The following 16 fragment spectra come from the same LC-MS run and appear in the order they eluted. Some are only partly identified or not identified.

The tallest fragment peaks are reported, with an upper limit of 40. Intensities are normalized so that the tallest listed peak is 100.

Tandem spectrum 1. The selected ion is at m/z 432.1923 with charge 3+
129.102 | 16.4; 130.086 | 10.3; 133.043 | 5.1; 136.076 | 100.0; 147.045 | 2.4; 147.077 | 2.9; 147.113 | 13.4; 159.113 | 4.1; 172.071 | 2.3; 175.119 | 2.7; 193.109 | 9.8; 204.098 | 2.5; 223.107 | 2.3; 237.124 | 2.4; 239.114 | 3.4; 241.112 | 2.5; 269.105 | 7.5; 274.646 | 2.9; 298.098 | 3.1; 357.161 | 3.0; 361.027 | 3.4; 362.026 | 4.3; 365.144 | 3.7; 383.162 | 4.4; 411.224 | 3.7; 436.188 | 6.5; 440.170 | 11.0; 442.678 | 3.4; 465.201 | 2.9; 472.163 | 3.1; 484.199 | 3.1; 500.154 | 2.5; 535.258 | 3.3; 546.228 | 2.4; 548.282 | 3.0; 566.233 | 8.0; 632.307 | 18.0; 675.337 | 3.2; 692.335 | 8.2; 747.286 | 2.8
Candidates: not identified

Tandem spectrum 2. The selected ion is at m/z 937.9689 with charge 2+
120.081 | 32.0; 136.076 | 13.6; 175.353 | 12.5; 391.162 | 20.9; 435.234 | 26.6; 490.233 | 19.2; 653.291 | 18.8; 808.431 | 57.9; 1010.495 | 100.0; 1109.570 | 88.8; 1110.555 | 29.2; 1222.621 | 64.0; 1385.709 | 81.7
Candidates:
1. GEFGVYLVSDGSSK(me)PYR (prob. 35%)
2. something else (prob. 65%)
Identified fragments: 120.081 F immonium | 136.076 Y immonium | 391.162 b4 | 435.234 y3 | 490.233 b5 | 653.291 b6 | 808.431 y7 | 1010.495 y9 | 1109.570 y10 | 1222.621 y11 | 1385.709 y12

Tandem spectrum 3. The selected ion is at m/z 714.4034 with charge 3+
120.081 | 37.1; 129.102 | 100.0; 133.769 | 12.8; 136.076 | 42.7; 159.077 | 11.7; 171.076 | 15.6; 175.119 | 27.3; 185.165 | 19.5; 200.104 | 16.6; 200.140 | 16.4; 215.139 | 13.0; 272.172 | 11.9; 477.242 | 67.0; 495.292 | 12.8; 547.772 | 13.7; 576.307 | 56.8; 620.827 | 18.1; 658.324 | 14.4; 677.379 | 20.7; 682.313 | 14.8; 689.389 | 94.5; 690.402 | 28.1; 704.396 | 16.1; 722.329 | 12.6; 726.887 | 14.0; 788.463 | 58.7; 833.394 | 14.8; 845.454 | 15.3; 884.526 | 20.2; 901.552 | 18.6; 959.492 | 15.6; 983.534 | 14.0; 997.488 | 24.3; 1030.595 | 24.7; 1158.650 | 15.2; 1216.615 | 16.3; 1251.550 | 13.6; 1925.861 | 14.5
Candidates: unidentified

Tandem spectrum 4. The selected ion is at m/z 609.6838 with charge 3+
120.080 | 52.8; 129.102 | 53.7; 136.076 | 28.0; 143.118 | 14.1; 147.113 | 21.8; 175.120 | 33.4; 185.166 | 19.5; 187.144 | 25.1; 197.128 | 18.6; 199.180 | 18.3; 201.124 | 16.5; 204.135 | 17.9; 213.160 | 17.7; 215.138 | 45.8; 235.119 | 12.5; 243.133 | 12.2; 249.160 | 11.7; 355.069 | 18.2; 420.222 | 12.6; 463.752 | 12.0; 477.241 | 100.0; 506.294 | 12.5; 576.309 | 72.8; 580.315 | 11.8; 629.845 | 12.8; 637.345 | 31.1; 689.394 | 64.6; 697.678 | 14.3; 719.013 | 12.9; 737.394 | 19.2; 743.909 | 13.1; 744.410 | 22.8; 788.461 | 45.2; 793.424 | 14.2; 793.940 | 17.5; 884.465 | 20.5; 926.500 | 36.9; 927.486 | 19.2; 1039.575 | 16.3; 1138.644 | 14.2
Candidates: not identified

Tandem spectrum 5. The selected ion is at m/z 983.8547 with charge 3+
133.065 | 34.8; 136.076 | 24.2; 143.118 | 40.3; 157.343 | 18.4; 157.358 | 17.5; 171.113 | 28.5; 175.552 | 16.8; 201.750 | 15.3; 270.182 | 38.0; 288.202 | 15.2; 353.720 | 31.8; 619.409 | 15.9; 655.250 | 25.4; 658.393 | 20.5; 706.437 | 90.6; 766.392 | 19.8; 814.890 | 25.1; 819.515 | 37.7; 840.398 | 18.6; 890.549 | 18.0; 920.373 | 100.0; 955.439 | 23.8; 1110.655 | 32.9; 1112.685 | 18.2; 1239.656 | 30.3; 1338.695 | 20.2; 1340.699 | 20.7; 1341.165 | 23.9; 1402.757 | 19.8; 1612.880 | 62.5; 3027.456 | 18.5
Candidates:
1. GIVLDSGDGVSHTVPIYEGYALPHAILR (prob. 90%)
Precursor error: +0.9 ppm; Share of listed intensity explained: 50%
Identified fragments: 136.076 Y immonium | 143.118 a2 | 171.113 b2 | 270.182 b3 | 288.202 y2 | 353.720 y6++ | 706.437 y6 | 819.515 y7 | 890.549 y8 | 1110.655 y10 | 1340.699 y25++ | 1402.757 y12 | 1612.880 y14

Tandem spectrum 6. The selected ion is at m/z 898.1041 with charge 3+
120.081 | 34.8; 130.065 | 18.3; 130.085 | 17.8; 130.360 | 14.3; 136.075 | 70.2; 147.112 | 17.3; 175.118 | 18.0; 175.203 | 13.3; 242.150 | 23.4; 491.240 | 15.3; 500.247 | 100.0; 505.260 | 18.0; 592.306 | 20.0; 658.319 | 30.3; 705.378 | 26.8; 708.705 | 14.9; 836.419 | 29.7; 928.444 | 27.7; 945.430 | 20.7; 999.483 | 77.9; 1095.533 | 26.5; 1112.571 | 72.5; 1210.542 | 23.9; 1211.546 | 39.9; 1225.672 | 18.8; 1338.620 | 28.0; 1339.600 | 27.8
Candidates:
1. RAEVSDVGNAILEGADC(cam)VMLSGETAK (prob. 90%)
Precursor error: +2.3 ppm; Share of listed intensity explained: 63%
Identified fragments: 130.085 y1-NH3 | 147.112 y1 | 491.240 b10-H2O++ | 500.247 b10++ | 505.260 y5 | 658.319 b6 | 705.378 y7 | 836.419 y8 | 928.444 b9 | 999.483 b10 | 1095.533 y10 | 1112.571 b11 | 1210.542 y11 | 1225.672 b12 | 1338.620 y13

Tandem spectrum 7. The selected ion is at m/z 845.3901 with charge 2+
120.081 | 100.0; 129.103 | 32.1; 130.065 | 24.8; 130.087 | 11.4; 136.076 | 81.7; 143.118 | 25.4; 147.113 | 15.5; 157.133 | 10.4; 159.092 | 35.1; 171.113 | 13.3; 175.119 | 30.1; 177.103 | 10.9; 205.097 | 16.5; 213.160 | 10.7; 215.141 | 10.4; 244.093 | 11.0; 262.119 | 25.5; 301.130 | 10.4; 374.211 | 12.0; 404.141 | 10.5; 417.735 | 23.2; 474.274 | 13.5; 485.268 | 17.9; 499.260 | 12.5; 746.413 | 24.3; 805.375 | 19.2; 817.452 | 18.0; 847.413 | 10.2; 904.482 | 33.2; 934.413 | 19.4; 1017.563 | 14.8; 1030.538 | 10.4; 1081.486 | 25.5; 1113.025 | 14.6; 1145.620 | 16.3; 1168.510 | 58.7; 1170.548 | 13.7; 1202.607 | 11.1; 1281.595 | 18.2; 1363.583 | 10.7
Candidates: unidentified

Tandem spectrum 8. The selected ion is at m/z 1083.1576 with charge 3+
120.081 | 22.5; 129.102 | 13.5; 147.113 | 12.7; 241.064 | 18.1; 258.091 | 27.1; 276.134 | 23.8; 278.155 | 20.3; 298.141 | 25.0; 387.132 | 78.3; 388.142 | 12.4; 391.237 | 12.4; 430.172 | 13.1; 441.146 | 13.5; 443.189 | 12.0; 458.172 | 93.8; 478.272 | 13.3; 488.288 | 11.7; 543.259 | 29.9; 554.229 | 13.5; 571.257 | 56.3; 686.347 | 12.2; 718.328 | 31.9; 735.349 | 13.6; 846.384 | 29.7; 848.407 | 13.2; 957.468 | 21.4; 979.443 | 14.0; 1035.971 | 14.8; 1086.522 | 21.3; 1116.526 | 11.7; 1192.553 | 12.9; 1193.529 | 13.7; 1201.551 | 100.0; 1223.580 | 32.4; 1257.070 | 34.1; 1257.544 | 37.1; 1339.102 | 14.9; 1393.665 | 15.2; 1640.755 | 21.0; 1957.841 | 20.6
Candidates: unknown

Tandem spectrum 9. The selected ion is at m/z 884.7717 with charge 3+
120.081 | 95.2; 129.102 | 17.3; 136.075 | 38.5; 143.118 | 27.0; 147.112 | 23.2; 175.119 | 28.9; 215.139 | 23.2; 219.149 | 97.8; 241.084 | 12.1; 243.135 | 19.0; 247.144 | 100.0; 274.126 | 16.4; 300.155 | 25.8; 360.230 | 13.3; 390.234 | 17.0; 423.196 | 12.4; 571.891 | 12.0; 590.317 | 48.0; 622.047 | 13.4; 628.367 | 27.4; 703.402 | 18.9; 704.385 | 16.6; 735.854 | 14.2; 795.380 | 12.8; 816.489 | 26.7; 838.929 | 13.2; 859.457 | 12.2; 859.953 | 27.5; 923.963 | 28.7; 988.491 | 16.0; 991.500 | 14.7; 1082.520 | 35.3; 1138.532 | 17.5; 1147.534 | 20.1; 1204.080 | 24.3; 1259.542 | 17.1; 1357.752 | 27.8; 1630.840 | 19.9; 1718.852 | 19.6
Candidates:
1. FVLEGMEESGSEGLEELLVAE(me)KDK (prob. 50%)
2. something else (prob. 50%)
Identified fragments: 120.081 F immonium | 129.102 y1-H2O | 147.112 y1 | 215.139 int LE-CO | 219.149 a2 | 243.135 int LE | 247.144 b2 | 300.155 int LEG | 360.230 b3 | 390.234 y3 | 703.402 y6 | 816.489 y7 | 859.457 y16++ | 923.963 y17++ | 988.491 y18++ | 1082.520 y20++ | 1138.532 y21-NH3++ | 1357.752 y12 | 1630.840 y15

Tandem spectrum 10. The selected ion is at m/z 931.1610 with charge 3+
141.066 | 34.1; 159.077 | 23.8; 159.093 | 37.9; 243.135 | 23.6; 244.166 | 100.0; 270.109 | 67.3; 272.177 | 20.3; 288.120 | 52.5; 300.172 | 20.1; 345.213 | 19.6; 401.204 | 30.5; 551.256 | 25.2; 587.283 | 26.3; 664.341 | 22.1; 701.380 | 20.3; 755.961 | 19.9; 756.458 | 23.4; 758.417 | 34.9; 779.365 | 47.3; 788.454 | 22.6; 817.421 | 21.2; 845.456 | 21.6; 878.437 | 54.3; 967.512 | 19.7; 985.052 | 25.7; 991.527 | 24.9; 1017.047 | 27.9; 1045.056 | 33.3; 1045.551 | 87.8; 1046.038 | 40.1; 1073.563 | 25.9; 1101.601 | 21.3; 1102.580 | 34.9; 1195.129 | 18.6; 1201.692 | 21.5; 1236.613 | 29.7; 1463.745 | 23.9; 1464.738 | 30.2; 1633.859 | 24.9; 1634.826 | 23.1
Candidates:
1. GTELWLGVDALGLNIYEKDDQLTPK as its M+3 isotope (prob. 90%)
Share of listed intensity explained: 60%
Identified fragments: 141.066 b2-H2O | 159.077 b2 | 159.093 W immonium | 243.135 int EL | 244.166 y2 | 270.109 b3-H2O | 272.177 int LW-CO | 288.120 b3 | 300.172 int LW | 345.213 y3 | 401.204 b4 | 587.283 b5 | 701.380 y6 | 817.421 y14++ | 1045.056 y19++ | 1045.551 y19++ isotope | 1073.563 y9 | 1101.601 y20++ | 1236.613 y10 | 1463.745 y12 | 1464.738 y12 isotope | 1633.859 y14

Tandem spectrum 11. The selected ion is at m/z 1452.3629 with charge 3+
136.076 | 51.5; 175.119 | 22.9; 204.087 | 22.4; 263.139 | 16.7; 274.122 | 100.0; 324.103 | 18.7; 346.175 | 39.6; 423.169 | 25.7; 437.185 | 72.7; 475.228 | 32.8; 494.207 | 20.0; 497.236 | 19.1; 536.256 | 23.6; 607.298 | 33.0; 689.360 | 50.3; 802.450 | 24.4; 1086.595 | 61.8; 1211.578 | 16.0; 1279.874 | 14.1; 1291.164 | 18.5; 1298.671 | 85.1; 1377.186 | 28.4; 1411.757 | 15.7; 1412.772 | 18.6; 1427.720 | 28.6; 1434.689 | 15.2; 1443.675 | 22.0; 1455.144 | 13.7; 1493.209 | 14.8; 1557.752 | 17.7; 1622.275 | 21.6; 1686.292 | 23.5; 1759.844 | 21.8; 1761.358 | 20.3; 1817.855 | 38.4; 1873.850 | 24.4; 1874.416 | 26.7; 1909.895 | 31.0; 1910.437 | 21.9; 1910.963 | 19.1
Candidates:
1. LC(cam)YVALDFEQEMTTAASSSSLEKSYELPDGQVITIGNER as its M+3 isotope (prob. 85%)
2. something else (prob. 15%)
Share of listed intensity explained: 58%
Identified fragments: 136.076 Y immonium | 175.119 y1 | 263.139 int YV | 274.122 b2 | 324.103 int C(cam)Y | 423.169 int C(cam)YV | 437.185 b3 | 475.228 y4 | 494.207 int C(cam)YVA | 497.236 int PDGQV | 536.256 b4 | 607.298 b5 | 689.360 y6 | 802.450 y7 | 1086.595 y10 | 1298.671 y12 | 1411.757 y13 | 1412.772 y13 isotope

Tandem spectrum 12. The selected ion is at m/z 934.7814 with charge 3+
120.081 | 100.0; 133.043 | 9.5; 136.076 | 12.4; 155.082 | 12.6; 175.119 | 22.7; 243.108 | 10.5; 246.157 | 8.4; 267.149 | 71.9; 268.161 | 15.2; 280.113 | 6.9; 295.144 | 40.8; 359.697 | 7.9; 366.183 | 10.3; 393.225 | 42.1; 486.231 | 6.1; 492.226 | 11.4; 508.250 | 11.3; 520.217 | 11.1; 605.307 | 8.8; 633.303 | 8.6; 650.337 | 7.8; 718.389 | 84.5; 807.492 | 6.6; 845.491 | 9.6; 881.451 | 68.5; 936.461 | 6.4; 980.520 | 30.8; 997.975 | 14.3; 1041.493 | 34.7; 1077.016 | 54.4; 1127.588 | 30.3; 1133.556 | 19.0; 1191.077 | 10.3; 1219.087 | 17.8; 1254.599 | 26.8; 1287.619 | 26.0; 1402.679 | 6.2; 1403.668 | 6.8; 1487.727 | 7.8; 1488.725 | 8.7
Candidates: no confident match

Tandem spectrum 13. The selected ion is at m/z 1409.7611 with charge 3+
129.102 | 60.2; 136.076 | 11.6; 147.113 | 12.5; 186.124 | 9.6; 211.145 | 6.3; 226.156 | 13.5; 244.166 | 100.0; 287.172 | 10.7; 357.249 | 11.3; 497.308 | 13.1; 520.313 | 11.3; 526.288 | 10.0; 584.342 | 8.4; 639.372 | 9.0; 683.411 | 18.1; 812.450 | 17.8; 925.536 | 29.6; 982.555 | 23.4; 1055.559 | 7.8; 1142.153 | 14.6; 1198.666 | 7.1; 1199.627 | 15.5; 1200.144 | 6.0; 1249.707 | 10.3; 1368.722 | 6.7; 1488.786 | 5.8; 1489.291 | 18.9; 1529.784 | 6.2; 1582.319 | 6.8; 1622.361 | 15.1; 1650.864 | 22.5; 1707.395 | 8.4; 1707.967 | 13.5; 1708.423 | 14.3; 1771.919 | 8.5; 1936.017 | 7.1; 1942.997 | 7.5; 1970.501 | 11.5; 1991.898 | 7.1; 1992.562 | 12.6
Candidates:
1. TGKPLSVELGPGIMGNIYDGIQRPLQEIGELTQSIYIPK as its M+2 isotope (prob. 90%)
Share of listed intensity explained: 81%
Identified fragments: 129.102 y1-H2O | 136.076 Y immonium | 147.113 y1 | 186.124 int GK | 211.145 int PL | 226.156 y2-H2O | 244.166 y2 | 287.172 b3 | 357.249 y3 | 497.308 b5 | 520.313 y4 | 526.288 int PLSVE | 584.342 b6 | 639.372 int PLSVEL | 683.411 b7 | 812.450 b8 | 925.536 b9 | 982.555 b10 | 1142.153 y20++ | 1249.707 b13 | 1488.786 y26++ | 1489.291 b28++ | 1582.319 b30++ | 1622.361 y29++ | 1650.864 y30++ | 1707.395 y31++ | 1771.919 y32++ | 1942.997 b19

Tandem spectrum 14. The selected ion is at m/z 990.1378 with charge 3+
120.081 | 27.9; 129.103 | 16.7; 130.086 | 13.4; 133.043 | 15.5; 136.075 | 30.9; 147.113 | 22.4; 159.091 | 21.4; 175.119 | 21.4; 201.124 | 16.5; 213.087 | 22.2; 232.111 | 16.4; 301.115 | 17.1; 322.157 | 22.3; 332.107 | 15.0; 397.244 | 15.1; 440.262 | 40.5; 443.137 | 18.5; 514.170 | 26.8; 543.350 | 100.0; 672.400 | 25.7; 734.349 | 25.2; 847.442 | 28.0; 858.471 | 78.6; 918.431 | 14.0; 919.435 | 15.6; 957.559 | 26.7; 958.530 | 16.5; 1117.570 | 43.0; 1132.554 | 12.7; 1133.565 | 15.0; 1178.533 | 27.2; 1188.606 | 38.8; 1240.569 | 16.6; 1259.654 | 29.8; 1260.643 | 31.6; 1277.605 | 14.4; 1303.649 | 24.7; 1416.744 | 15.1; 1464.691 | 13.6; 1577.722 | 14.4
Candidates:
1. WYGVDILSEDVADNMAAC(cam)VWEP(ox)ALVK as its M+1 isotope (prob. 40%)
2. something else (prob. 60%)
Identified fragments: 129.103 y1-H2O | 130.086 y1-NH3 | 133.043 C(cam) immonium | 136.075 Y immonium | 147.113 y1 | 159.091 W immonium | 201.124 int LS | 301.115 int ADN | 322.157 a2 | 332.107 int SED | 397.244 int P(ox)ALV | 543.350 y5 | 672.400 y6 | 734.349 b6 | 847.442 b7 | 858.471 y7 | 1117.570 y9 | 1178.533 b10 | 1188.606 y10 | 1259.654 y11 | 1277.605 b11 | 1577.722 b14

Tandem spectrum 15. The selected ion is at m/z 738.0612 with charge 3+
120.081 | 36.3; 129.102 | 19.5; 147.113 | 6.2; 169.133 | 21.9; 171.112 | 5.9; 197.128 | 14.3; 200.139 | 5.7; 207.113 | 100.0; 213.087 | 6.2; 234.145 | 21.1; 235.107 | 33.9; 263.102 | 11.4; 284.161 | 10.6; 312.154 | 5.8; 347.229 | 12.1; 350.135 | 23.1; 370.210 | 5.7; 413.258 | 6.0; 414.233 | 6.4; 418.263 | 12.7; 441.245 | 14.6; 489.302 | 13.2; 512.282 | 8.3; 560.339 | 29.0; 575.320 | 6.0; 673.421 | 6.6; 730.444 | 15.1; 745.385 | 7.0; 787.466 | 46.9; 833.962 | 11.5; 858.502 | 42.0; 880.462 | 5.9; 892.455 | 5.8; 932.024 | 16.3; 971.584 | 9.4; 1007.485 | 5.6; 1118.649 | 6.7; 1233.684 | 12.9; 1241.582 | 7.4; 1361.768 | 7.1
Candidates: no confident match

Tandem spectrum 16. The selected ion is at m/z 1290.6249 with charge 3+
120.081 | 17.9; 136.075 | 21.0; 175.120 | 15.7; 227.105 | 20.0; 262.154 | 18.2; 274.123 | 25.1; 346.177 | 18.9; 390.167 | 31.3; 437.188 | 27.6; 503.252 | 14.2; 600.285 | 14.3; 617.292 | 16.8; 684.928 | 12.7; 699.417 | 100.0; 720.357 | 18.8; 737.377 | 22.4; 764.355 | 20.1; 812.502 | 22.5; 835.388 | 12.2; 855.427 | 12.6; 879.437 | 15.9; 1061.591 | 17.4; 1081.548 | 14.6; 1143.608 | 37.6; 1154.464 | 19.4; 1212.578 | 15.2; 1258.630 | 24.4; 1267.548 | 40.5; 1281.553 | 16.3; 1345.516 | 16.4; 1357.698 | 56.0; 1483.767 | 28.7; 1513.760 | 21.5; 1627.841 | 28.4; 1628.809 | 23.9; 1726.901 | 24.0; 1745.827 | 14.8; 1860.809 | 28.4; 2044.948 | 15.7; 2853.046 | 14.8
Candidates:
1. VFIM(ox)ENC(cam)EDLIPEYLNFVNGVVDSEDLPLNISR (prob. 80%)
2. VFIM(ox)DNC(cam)EELIPDYLNFINGVVDSEDLPLNISR (prob. 10%)
The evidence is split between these peptides.
Identified fragments for the first candidate: 120.081 F immonium | 136.075 Y immonium | 175.120 y1 | 227.105 int PE | 262.154 y2 | 390.167 int PEY | 503.252 int IPEY | 617.292 int PEYLN | 699.417 y6 | 812.502 y7 | 1143.608 y10 | 1154.464 b9 | 1258.630 y11 | 1267.548 b10 | 1357.698 y12 | 1627.841 y15 | 1726.901 y16

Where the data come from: Enzyme used for proteolysis: trypsin. Acquisition instrument: Q Exactive HF.